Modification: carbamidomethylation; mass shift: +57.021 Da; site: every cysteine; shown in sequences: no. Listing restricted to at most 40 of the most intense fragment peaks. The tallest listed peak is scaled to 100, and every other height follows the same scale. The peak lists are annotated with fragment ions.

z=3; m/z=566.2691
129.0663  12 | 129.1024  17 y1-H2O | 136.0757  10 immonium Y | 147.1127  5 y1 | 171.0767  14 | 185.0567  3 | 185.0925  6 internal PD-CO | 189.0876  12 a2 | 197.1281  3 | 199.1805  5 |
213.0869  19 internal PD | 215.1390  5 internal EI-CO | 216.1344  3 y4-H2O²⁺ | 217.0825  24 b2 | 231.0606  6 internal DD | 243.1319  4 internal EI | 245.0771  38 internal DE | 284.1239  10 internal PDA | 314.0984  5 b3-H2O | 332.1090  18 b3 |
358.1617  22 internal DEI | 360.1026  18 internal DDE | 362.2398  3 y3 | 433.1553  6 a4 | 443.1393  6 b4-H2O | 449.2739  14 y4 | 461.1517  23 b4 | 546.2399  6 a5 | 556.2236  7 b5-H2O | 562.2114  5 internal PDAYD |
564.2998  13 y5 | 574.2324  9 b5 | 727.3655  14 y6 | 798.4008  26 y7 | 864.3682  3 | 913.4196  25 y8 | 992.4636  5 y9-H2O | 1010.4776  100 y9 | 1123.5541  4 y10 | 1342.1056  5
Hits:
1) TDDEIIPDAYDSSKK (confidence 99%)
Mods: none | Molecular formula: C72H113N17O30 | Intensity explained: 91% | Protein match: Catalase-peroxidase (katG, A0A2J8CR15) | Protein positions: 369-383 | Protein's organism: Verticillium dahliae | Precursor neutral mass: 1695.785 Da | Order not fixed by the main ion series: T1-D2, S13-K14

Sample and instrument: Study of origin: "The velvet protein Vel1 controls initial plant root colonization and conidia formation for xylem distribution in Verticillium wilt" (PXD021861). In terms of species, the sample is from Verticillium dahliae JR2. The proteins underwent trypsin digestion. The instrument was Q Exactive HF. Fragment peaks have been charge-reduced to 1+ wherever their charge could be determined.